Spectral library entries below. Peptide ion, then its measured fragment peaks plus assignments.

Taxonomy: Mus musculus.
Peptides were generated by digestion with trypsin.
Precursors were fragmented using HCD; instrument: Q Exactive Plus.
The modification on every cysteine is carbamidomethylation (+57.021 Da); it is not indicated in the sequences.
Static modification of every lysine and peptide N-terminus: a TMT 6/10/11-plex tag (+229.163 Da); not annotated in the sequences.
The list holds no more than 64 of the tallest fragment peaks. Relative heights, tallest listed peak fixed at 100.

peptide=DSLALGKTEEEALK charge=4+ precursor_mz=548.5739
102.055 13 imm(E)
110.071 15
120.081 10
136.075 11
157.133 7
159.091 3
175.118 9
176.159 4
188.159 3
203.102 3 int TE-CO
213.086 4 int TE-H2O
216.125 3
230.169 53 intact tag
231.097 8 int TE
241.081 8 int EE-H2O
245.182 4 y2++
248.180 23
259.092 5 int EE
313.242 3
345.196 7 b1
375.271 3
376.274 100 y1
404.234 3 a2
415.285 10 int GK
432.228 18 b2
453.227 3
458.307 10
475.342 4
484.261 4
489.358 41 y2
498.322 7 int GKT-H2O
506.274 11
516.333 4 int GKT
517.315 7 a3
527.607 5
528.368 3 int LGK
536.306 3
545.312 31 b3
558.361 4
560.279 4
560.395 22 y3
572.359 21 b7++
574.290 9
588.353 5 a4
597.822 3
608.884 3
613.878 5 b8-H2O++
616.348 54 b4
622.882 8 b8++
640.349 11
645.377 5 int GKTE
673.407 4
687.403 14 b9++
689.438 6 y4
729.433 4 b5
731.927 7 y9++
737.927 4
751.924 13 b10++
774.416 5
802.447 4
816.444 13 b11++
818.480 5 y5
851.962 5 b12++
903.459 3
Est. probability: 99%